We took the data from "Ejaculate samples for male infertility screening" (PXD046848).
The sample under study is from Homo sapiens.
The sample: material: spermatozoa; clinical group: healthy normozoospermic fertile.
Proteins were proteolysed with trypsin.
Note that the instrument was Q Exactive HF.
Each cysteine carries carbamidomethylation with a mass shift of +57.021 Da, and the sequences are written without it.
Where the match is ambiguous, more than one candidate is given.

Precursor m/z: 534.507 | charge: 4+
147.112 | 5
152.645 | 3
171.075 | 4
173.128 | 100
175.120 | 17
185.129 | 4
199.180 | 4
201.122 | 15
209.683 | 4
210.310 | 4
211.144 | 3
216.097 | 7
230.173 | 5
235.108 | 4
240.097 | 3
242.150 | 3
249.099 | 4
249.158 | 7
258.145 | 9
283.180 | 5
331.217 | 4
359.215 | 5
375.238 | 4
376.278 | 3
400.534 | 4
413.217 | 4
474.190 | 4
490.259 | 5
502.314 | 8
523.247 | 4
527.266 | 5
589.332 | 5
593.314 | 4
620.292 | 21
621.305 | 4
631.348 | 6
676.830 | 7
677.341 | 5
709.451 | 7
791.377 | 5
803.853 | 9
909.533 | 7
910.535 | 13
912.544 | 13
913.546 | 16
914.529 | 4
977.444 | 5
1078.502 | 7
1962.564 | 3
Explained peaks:
| m/z | ion |
|---|---|
| 173.128 | a2 |
| 201.122 | b2 |
| 803.853 | y13++ |
| 258.145 | b3 |
| 216.097 | int(GAS) |
| 1078.502 | y9 |
| 527.266 | y4 |
| 147.112 | y1 |
| 791.377 | y6 |
| 413.217 | y3 |
| 242.150 | int(IGA) |
Peptide matches:
  SIGASIDFEHTSVTYNHEK (highly likely)
Modified residues: none; Molecular formula: C93H139N25O33; Theoretical neutral mass: 2133.9967 Da; Share of listed intensity explained: 42%; Bond coverage: 8 of 18; From protein: SUN domain-containing protein 5 (SUN5, Q8TC36); Organism: Homo sapiens; Measured neutral mass: 2133.999 Da